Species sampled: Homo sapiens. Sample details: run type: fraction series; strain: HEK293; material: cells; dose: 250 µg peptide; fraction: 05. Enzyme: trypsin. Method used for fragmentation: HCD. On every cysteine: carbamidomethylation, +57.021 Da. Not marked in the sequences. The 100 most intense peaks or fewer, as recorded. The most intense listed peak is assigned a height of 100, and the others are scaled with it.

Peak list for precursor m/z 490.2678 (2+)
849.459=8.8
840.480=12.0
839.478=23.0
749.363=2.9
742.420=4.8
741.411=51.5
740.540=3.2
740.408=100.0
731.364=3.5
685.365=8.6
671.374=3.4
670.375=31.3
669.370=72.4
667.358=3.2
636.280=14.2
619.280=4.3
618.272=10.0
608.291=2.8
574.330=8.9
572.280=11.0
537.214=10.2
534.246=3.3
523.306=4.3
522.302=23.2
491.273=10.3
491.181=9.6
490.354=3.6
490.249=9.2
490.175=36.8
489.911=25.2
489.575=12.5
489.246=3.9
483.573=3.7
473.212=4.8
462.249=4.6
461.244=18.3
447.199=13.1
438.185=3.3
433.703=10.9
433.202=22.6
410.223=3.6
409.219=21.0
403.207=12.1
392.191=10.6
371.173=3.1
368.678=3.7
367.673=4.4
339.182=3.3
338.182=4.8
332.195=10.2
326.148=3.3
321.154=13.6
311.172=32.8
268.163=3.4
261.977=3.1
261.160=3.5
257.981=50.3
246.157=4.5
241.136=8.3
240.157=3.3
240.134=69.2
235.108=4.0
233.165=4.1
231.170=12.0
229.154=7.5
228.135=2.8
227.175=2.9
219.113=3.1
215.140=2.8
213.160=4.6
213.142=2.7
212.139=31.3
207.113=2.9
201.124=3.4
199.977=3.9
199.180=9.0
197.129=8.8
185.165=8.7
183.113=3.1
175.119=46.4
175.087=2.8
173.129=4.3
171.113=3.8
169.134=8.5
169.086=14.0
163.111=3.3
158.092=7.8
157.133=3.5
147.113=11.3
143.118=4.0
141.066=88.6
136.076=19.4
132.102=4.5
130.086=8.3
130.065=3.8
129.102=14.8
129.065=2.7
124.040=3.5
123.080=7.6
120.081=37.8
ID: [Carbamyl]-PVAFLAYR
Confidence: very strong
Mods: carbamylation on the N-terminus; Chemical formula: C47H70N12O11; Monoisotopic mass: 978.5287 Da; Share of listed intensity explained: 58%; Protein: Oligosaccharyltransferase complex subunit OSTC (OSTC, Q9NRP0); Residues: 71-78; Taxon: Homo sapiens; Measured neutral mass: 978.521 Da; Order taken from the database: none
Peak identities:
y1 175.119
y2 338.182
y3 409.219
y4 522.302
y5 669.370
y6 740.408
y7 839.478
b1 141.066
b2 240.134
b3 311.172
y1-NH3 158.092
y2-NH3 321.154
y3-NH3 392.191
a2 212.139
VA-CO internal 143.118
VA internal 171.113
AY-CO internal 207.113
AF internal 219.113
FL-CO internal 233.165
AY internal 235.108
FL internal 261.160
AFL internal 332.195
imm(F) 120.081
imm(Y) 136.076
a2 iso1 213.142
b2 iso1 241.136
y3 iso1 410.223
y4 iso1 523.306
y5 iso1 670.375
y5 iso2 671.374
y6 iso1 741.411
y6 iso2 742.420
y7 iso1 840.480